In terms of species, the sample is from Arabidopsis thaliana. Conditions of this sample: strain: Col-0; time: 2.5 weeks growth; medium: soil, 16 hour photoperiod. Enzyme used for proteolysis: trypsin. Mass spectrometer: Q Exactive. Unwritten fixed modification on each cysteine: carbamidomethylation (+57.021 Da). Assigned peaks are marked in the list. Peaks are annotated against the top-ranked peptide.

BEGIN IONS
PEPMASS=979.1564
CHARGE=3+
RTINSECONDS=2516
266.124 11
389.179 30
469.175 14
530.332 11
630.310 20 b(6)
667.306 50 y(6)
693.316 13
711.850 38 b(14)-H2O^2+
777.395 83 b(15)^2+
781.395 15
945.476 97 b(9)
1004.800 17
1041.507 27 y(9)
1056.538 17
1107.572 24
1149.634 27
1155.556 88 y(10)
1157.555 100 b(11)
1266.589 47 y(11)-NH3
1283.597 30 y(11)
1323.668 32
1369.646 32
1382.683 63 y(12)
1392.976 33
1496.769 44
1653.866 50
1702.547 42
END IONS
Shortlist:
  KSDLGEFPAPDPSVLVQNFNISDFNGK | strong
Formula: C132H199N33O43
Error: +2.5 ppm
Matched intensity: 61%
Backbone bonds with an ion: 8 of 26
Measured neutral mass: 2934.447 Da